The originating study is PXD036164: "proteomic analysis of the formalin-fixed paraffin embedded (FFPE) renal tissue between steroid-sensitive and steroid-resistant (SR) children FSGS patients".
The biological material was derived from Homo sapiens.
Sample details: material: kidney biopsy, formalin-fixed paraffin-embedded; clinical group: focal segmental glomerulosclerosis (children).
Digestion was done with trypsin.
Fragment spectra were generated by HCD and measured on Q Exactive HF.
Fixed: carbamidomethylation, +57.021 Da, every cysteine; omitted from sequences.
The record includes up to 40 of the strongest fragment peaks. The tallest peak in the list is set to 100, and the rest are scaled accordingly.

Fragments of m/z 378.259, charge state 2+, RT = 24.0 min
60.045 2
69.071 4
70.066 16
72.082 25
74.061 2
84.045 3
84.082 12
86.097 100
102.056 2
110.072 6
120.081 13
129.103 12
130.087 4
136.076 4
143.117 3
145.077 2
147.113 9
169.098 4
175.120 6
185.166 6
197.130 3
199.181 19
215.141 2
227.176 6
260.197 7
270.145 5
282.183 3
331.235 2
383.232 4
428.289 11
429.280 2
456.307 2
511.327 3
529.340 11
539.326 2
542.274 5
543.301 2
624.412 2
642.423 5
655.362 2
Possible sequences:
1. ILTPALK [99%]
Mods: none
Elemental formula: C36H66N8O9
Explained intensity: 73%
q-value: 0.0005
From protein: Selenocysteine-specific elongation factor (EEFSEC, P57772)
Location: 543-549
Stretches of unproven order: none
Assignments: imm(P) 70.07, imm(T) 74.06, imm(K-NH3) 84.08, imm(L/I) 86.10, y1-H2O 129.10, y1-NH3 130.09, y1 147.11, int PA 169.10, int LT-H2O 197.13, a2 199.18, int LT 215.14, b2 227.18, y2 260.20, int TPA 270.15, int PAL 282.18, y3 331.24, int LTPA 383.23, y4 428.29, y5-H2O 511.33, y5 529.34, y6-H2O 624.41, y6 642.42